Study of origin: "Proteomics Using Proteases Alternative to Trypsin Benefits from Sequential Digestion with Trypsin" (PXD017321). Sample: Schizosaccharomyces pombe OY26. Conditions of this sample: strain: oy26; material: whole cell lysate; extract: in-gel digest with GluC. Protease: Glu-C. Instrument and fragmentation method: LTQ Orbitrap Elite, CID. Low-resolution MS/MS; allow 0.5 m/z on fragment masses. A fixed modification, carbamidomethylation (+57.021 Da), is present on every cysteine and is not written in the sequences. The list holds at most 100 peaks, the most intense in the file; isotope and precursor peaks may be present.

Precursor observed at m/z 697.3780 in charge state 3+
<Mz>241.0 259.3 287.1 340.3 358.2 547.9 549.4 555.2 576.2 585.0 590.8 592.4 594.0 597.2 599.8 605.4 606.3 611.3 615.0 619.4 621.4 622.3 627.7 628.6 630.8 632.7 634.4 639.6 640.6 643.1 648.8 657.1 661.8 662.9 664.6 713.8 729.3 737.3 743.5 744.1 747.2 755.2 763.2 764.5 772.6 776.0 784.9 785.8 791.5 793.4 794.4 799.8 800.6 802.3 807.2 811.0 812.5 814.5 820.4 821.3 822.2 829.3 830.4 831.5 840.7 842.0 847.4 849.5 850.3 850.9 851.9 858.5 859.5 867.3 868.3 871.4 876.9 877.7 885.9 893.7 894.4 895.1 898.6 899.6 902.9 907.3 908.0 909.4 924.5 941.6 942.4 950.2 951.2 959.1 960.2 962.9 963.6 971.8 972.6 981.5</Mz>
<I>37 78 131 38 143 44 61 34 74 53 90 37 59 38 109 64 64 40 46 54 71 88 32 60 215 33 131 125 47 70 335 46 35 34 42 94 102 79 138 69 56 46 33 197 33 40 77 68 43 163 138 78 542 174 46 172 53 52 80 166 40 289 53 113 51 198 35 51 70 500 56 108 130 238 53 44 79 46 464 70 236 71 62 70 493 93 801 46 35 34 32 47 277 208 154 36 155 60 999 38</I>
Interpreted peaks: 287.1 [b2], 358.2 [b3], 630.8 [b10^2], 648.8 [b16^3], 743.5 [b12^2], 831.5 [y7], 850.9 [b14^2], 867.3 [y14^2], 902.9 [y15^2], 959.1 [y16^2]
Match: (ac)-MLALKLQKKYPELTNEE
Estimated probability: 99%
Bonds covered: 7 of 16 | Protein: Fimbrin (fim1, O59945) | Location: 1-17 | Taxon: Schizosaccharomyces pombe | Precursor neutral mass: 2089.112 Da | Order not fixed by the main ion series: L4-Y10, P11-E12, L13-T14, N15-E16